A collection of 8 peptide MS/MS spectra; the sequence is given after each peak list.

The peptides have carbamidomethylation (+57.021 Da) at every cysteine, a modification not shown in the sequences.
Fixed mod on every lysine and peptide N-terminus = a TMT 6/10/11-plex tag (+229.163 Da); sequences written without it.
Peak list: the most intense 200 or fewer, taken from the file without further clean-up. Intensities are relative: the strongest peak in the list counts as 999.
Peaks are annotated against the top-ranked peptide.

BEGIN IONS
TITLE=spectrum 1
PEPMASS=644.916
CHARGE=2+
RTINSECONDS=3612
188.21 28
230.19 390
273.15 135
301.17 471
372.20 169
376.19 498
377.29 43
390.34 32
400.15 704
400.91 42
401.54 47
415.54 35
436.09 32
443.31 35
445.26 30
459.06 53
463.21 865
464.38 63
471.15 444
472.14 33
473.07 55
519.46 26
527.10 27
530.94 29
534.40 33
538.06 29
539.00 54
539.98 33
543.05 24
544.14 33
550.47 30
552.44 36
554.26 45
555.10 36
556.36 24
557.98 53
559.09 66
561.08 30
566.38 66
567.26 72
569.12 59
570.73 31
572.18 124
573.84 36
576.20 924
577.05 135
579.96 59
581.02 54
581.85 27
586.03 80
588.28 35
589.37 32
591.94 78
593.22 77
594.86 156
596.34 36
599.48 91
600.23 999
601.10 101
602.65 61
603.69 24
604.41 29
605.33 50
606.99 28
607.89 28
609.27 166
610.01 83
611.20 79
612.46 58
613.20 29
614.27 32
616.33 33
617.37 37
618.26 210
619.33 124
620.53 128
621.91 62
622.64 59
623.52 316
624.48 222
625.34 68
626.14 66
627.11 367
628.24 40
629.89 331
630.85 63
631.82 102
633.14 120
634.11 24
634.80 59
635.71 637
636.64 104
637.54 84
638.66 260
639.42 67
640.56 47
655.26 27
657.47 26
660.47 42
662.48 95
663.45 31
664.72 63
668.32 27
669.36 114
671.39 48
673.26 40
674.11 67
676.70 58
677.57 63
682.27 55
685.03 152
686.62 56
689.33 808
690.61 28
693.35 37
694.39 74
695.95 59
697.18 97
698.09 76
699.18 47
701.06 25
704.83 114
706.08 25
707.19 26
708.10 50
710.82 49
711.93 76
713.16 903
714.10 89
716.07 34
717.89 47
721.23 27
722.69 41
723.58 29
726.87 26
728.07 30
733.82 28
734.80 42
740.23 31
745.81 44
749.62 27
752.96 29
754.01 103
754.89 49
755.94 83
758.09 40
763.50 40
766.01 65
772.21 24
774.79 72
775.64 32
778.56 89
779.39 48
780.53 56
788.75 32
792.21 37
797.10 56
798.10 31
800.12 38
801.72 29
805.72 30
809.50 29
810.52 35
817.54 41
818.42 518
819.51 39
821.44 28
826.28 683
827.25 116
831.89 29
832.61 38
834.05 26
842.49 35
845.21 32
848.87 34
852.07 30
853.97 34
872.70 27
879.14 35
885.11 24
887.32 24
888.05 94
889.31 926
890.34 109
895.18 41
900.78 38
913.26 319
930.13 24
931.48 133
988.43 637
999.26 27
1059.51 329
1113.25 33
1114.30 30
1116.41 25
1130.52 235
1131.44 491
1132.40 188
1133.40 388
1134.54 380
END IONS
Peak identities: 273.15 [a1], 301.17 [b1], 372.20 [a2], 376.19 [y1], 377.29 [y1 13C], 400.15 [b2], 463.21 [y2], 464.38 [y2 13C], 471.15 [b3], 472.14 [b3 13C], 572.18 [a4], 576.20 [y3], 577.05 [y3 13C], 600.23 [b4], 601.10 [b4 13C], 635.71 [parent-H2O^2], 689.33 [y4], 713.16 [b5], 714.10 [b5 13C], 818.42 [y5], 819.51 [y5 13C], 826.28 [b6], 827.25 [b6 13C], 889.31 [y6], 890.34 [y6 13C], 913.26 [b7], 988.43 [y7]
Rank 1: AVAEILSK [confident, 99%]
Modified residues: only the fixed ones | Explained intensity: 49% | Bonds covered: 7 of 7 | Taxon: Mus musculus | Order taken from the database: none

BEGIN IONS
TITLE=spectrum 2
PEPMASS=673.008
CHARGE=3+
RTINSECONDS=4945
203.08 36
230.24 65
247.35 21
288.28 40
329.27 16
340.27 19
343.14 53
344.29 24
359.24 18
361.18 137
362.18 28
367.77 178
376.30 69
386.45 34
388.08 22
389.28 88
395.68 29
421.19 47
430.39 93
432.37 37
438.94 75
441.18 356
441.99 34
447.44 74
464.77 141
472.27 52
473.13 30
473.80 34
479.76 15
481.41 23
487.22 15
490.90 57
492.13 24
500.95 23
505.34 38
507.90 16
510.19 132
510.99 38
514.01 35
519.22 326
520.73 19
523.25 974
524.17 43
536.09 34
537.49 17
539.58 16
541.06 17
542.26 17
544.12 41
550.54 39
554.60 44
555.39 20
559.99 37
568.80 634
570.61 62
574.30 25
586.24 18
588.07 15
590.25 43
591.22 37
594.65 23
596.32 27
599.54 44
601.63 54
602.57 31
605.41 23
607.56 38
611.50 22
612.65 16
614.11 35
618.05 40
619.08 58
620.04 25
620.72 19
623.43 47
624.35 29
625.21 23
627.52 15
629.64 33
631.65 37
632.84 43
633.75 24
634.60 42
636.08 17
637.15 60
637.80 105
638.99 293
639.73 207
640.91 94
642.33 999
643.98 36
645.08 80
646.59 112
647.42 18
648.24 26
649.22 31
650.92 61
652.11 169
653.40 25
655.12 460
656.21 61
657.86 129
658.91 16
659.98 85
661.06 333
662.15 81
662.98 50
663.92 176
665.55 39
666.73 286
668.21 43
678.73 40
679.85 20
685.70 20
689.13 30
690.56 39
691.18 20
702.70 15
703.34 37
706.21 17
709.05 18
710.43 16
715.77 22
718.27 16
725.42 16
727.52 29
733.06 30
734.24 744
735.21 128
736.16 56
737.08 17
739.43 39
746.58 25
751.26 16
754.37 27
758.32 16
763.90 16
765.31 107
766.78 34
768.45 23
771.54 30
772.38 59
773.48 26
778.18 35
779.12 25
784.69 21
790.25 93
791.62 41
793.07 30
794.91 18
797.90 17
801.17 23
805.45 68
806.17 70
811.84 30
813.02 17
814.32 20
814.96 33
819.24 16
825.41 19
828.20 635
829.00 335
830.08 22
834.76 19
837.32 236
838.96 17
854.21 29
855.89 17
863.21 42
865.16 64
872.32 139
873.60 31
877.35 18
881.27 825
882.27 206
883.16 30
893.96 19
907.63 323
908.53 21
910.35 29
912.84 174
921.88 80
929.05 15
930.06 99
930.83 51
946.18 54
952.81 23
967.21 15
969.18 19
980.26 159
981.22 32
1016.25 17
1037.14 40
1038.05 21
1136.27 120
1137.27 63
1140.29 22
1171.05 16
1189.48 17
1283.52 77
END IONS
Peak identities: 367.77 [y6^2], 388.08 [b2], 389.28 [y3], 441.18 [y7^2], 510.19 [b8-H2O^2], 519.22 [b8^2 or b3], 536.09 [y4], 568.80 [b9^2], 637.15 [y5], 642.33 [b10^2], 657.86 [y11^2], 703.34 [b5], 734.24 [y6], 735.21 [y6 13C], 790.25 [b6], 881.27 [y7], 882.27 [y7 13C], 912.84 [b15-H2O^2], 980.26 [y8], 981.22 [y8 13C], 1136.27 [b9], 1137.27 [b9 13C], 1283.52 [b10]
Rank 1: SAMPSSSCVFPTFTLR [confident, 99%]
Modified residues: only the fixed ones | Explained intensity: 35% | Bonds covered: 9 of 15 | Taxon: Mus musculus | Order taken from the database: S1-A2, M3-S5, S7-C8, T14-R16

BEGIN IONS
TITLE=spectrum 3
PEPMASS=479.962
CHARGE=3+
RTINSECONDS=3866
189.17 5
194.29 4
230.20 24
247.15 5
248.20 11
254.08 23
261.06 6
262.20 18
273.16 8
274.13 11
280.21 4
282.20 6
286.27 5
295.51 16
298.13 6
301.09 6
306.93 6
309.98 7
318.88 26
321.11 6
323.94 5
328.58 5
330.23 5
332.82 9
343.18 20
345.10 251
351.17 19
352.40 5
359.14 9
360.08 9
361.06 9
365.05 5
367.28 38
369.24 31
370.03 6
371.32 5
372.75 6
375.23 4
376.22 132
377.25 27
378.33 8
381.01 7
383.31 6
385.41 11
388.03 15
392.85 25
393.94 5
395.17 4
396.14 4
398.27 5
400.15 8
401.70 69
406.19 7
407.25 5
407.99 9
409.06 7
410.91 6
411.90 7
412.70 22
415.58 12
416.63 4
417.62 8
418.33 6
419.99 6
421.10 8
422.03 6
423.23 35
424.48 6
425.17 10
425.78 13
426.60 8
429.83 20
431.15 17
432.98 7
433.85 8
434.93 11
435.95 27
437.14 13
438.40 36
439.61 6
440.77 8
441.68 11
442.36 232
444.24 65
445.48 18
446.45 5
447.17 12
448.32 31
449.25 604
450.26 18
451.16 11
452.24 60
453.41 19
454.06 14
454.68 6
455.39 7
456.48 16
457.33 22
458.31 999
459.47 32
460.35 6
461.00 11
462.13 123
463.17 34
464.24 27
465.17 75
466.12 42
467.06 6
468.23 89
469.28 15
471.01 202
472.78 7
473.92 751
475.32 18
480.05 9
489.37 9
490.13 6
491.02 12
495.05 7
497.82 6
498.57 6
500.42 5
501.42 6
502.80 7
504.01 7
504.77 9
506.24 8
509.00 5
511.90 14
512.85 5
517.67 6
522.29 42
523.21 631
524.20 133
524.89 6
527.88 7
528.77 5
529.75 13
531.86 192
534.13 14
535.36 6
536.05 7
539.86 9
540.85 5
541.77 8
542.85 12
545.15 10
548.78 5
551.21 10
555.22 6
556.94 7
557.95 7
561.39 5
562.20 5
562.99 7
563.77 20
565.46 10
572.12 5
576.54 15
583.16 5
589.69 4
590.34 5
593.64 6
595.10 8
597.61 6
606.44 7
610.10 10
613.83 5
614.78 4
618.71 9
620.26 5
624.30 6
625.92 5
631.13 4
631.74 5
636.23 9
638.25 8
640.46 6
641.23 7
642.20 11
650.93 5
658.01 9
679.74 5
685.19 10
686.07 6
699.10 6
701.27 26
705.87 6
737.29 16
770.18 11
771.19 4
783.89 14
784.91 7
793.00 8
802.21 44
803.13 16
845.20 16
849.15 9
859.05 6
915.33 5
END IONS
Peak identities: 369.24 [y4^2], 376.22 [y1], 377.25 [y1 13C], 401.70 [b5^2], 449.25 [b6-H2O^2], 458.31 [b6^2], 473.92 [parent-H2O^3], 523.21 [y2], 524.20 [y2 13C], 531.86 [b7^2], 701.27 [b4], 802.21 [b5], 803.13 [b5 13C]
Rank 1: TEIQTIFK [fairly confident, 90%]
Modified residues: only the fixed ones | Explained intensity: 55% | Bonds covered: 4 of 7 | Taxon: Mus musculus | Order taken from the database: T1-Q4

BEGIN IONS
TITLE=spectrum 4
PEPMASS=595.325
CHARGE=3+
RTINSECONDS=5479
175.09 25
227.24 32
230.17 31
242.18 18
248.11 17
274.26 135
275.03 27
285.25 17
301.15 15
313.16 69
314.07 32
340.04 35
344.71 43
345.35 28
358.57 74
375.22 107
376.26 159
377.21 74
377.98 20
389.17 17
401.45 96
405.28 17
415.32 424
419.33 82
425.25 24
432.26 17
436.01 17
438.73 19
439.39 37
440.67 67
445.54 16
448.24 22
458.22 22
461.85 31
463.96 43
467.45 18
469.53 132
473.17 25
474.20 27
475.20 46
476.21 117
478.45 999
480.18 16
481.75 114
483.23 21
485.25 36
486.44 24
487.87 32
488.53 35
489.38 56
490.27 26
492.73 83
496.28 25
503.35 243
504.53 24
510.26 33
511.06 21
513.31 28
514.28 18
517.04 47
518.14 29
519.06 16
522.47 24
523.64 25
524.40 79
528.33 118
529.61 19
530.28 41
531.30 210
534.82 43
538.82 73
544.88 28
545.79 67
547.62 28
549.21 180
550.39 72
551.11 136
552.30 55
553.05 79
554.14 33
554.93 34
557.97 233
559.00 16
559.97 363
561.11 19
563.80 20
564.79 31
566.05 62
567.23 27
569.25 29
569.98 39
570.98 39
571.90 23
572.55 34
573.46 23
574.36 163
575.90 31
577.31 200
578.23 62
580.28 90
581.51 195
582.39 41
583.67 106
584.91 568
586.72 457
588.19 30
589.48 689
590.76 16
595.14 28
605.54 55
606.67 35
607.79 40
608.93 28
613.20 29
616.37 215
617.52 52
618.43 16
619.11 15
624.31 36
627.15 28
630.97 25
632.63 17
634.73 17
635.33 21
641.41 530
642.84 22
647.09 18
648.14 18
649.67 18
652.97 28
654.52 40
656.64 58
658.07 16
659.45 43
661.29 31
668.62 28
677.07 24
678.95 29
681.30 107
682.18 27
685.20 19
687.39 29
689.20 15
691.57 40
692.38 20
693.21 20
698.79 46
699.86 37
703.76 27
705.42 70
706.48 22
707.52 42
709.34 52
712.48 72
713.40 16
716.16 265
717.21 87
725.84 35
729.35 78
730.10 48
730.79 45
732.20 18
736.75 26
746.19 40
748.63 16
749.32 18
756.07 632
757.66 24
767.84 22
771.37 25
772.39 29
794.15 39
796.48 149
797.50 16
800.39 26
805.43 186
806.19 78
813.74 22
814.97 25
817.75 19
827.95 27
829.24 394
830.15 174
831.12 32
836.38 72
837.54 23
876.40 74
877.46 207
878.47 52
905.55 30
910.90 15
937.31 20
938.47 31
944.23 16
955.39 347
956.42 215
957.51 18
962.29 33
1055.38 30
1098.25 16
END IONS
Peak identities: 375.22 [y3], 415.32 [b4^2], 478.45 [y8^2], 528.33 [b6^2], 553.05 [b2], 554.14 [b2 13C], 584.91 [b7^2], 589.48 [parent-H2O^3], 616.37 [y10^2 or y5], 641.41 [b8^2], 716.16 [b3], 717.21 [b3 13C], 729.35 [y6], 756.07 [b10^2], 796.48 [b11-H2O^2], 805.43 [b11^2], 829.24 [b4], 830.15 [b4 13C], 955.39 [y8], 956.42 [y8 13C], 1055.38 [b6]
Rank 1: YCYLPELLQTVR [confident, 99%]
Modified residues: only the fixed ones | Explained intensity: 42% | Bonds covered: 9 of 11 | Taxon: Mus musculus | Order taken from the database: Y1-C2, P5-E6

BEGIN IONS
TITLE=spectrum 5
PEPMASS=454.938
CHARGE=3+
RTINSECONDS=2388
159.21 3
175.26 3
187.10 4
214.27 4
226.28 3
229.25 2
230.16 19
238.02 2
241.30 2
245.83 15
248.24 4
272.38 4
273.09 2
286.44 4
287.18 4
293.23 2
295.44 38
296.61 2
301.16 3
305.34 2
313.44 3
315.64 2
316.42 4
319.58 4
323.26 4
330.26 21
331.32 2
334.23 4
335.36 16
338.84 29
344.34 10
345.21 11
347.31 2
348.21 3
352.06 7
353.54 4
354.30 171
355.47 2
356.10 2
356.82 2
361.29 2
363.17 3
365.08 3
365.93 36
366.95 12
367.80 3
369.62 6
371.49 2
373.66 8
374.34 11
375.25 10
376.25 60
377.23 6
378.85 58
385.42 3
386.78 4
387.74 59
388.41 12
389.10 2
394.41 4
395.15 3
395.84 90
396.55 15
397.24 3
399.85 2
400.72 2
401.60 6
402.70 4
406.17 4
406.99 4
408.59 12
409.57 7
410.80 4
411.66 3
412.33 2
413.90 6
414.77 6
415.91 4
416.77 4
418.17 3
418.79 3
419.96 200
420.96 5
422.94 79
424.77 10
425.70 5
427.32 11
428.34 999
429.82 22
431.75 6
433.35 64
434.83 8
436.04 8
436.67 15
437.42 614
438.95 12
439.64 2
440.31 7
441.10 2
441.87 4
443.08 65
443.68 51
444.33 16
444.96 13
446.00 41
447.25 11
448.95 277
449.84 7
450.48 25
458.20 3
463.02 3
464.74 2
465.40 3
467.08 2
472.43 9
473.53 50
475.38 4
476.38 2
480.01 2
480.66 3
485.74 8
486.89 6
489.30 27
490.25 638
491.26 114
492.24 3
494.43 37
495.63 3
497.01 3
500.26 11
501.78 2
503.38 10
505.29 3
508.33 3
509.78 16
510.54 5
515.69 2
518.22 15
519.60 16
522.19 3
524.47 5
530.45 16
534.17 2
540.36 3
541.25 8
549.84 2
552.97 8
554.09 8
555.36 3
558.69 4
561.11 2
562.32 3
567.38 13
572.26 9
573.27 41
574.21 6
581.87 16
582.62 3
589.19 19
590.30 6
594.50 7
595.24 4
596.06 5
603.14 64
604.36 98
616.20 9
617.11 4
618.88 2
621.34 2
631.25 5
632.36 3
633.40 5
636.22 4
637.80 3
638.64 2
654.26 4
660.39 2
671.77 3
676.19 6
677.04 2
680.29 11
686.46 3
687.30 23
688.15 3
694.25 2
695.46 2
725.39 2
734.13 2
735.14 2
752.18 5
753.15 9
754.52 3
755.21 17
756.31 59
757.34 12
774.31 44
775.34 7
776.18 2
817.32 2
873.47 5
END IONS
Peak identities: 338.84 [y4^2], 376.25 [y1], 377.23 [y1 13C], 378.85 [b6-H2O^2], 387.74 [b6^2], 428.34 [b7-H2O^2], 437.42 [b7^2], 448.95 [parent-H2O^3], 490.25 [y2], 491.26 [y2 13C], 494.43 [b8^2], 687.30 [b5], 688.15 [b5 13C], 756.31 [b6-H2O], 757.34 [b6-H2O 13C], 774.31 [b6], 775.34 [b6 13C]
Rank 1: TSPTASVNK [fairly confident, 95%]
Modified residues: only the fixed ones | Explained intensity: 59% | Bonds covered: 4 of 8 | Taxon: Mus musculus | Order taken from the database: T1-A5

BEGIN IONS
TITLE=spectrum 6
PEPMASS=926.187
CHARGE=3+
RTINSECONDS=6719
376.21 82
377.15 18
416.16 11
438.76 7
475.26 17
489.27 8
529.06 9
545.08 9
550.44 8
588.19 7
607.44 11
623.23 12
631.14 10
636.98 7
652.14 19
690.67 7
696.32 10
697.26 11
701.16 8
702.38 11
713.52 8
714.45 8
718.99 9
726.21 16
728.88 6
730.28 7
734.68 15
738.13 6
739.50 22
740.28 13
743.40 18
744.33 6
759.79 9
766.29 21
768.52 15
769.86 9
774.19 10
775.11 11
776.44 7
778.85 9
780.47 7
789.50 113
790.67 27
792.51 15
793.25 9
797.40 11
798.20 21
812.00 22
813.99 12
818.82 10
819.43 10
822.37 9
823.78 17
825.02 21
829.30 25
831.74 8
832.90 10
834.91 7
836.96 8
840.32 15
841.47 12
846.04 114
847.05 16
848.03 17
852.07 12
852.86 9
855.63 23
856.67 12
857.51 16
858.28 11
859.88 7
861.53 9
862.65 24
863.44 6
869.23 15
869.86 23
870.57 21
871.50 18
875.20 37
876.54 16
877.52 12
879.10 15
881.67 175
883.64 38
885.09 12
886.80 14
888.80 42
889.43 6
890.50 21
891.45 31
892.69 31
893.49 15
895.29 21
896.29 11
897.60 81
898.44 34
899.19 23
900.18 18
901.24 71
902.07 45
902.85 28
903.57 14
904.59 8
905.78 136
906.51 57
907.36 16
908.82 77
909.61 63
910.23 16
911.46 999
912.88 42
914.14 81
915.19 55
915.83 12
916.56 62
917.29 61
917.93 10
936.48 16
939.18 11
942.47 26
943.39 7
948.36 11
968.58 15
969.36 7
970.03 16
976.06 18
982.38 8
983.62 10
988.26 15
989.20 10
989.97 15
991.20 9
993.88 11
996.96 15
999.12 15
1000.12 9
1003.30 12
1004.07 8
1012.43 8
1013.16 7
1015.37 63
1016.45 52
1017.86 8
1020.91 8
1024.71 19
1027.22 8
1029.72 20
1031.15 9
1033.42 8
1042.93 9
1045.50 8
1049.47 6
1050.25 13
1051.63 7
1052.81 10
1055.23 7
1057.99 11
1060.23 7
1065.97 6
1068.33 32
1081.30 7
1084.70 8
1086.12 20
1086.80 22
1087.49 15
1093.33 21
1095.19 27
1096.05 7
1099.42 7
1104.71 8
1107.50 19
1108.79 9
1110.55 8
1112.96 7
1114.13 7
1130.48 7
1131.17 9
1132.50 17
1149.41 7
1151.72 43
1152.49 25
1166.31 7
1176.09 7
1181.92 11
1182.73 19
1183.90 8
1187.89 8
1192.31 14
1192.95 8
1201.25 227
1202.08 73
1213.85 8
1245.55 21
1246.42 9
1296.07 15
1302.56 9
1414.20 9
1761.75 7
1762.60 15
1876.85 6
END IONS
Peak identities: 376.21 [y1], 377.15 [y1 13C], 766.29 [y12^2], 789.50 [b14^2], 846.04 [b15^2], 881.67 [b16^2], 1086.12 [b20-H2O^2], 1095.19 [b20^2], 1151.72 [b21^2], 1201.25 [b22^2], 1245.55 [b11], 1246.42 [b11 13C]
Rank 1: SVIGGMMAGVIGQFLANPTDLVK [fairly confident, 90%]
Modified residues: only the fixed ones | Explained intensity: 17% | Bonds covered: 7 of 22 | Taxon: Mus musculus | Order taken from the database: S1-I11, G12-F14, N17-D20

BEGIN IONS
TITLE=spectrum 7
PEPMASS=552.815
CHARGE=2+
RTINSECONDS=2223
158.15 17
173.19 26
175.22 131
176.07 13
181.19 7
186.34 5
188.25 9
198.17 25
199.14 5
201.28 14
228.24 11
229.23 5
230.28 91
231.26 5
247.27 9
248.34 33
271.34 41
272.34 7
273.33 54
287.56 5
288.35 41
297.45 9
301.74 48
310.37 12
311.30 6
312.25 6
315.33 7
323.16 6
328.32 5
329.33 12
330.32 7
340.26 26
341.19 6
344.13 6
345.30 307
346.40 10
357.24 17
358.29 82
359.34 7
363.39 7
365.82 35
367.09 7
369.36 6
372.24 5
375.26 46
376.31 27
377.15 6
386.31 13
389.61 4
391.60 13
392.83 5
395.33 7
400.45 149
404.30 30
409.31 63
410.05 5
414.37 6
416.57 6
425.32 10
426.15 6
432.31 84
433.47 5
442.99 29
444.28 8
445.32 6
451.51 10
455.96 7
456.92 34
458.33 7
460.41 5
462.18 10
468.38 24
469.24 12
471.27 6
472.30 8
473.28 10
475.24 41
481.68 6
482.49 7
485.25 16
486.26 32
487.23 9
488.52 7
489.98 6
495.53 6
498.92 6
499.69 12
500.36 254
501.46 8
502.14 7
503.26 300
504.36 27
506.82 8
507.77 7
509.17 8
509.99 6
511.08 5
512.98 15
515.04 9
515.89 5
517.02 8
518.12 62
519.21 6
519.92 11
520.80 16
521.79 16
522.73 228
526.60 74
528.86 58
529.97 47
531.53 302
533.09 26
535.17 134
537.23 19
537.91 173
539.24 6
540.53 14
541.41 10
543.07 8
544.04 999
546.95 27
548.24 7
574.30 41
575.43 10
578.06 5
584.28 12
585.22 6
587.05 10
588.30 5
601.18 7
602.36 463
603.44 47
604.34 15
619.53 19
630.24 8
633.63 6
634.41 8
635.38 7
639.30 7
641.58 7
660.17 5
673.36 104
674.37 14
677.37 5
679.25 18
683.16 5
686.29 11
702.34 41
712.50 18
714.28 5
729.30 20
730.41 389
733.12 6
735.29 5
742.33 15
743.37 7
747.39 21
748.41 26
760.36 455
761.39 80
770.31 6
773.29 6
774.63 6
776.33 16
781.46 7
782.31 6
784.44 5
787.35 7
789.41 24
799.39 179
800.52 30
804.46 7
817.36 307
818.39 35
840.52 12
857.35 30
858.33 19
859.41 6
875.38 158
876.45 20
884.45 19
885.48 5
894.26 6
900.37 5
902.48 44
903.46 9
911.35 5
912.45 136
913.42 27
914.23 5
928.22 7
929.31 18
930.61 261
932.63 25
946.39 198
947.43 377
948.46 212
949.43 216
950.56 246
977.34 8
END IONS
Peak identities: 175.22 [y1], 288.35 [y2], 345.30 [b1], 358.29 [y3-NH3], 359.34 [y3-NH3 13C], 375.26 [y3], 404.30 [a2], 432.31 [b2], 433.47 [b2 13C], 475.24 [a3], 503.26 [y4 or b3], 544.04 [parent-H2O^2], 574.30 [a4], 602.36 [y5], 603.44 [y5 13C], 673.36 [y6], 674.37 [y6 13C], 730.41 [b5], 760.36 [y7], 761.39 [y7 13C], 789.41 [a6], 799.39 [b6-H2O], 817.36 [b6], 818.39 [b6 13C], 902.48 [a7], 912.45 [b7-H2O], 930.61 [b7]
Rank 1: DSAVQSLR [confident, 99%]
Modified residues: only the fixed ones | Explained intensity: 49% | Bonds covered: 6 of 7 | Taxon: Mus musculus | Order taken from the database: V4-Q5

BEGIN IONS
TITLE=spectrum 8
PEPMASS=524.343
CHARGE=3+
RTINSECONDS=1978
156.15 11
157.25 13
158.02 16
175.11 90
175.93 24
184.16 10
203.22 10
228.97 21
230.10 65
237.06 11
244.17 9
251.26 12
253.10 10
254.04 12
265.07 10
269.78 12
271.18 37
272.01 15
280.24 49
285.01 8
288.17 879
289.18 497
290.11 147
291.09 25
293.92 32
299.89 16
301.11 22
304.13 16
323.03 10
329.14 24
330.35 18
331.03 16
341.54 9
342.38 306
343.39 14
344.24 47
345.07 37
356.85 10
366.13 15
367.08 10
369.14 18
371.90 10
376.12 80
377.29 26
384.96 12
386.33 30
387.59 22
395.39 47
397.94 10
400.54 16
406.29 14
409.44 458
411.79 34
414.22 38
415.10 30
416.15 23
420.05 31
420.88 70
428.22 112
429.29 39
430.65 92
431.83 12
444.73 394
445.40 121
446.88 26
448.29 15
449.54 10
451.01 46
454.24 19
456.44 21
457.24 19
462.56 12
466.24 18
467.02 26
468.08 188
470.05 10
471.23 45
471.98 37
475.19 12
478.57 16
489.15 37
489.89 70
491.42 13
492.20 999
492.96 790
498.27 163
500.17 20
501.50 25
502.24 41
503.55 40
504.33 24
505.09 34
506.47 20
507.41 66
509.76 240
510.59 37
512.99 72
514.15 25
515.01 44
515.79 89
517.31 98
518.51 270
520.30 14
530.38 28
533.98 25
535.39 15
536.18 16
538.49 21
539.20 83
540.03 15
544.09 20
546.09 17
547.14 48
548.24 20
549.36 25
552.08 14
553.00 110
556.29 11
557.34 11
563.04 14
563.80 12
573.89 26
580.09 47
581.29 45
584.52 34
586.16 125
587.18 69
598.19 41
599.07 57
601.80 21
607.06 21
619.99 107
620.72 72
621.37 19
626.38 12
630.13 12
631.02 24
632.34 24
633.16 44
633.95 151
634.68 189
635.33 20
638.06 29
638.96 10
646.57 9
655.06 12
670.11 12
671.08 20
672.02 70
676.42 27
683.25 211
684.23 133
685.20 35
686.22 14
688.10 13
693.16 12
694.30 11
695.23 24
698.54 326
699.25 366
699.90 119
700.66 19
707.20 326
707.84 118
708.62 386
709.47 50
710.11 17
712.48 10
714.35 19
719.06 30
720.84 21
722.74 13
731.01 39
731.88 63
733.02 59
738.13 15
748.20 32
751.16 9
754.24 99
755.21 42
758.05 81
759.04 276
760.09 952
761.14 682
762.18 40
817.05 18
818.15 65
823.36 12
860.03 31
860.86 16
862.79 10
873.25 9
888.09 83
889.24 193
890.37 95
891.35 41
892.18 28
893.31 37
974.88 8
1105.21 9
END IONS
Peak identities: 342.38 [y4^2], 376.12 [y1], 377.29 [y1 13C], 409.44 [b3^2], 444.73 [b4^2], 518.51 [parent-H2O^3], 683.25 [y4]
Rank 1: KTEAPPLK [confident, 98%]
Modified residues: only the fixed ones | Explained intensity: 11% | Bonds covered: 3 of 7 | Taxon: Mus musculus | Order taken from the database: K1-E3, P5-L7

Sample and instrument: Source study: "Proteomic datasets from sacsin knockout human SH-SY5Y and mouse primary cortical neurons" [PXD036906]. Species of origin: Mus musculus. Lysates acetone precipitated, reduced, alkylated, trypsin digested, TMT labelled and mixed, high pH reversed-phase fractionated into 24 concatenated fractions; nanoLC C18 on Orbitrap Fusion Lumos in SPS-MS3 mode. Proteins were subjected to digestion with trypsin. Fragmentation | CID. Fragment masses are of low resolution, good to about 0.5 m/z.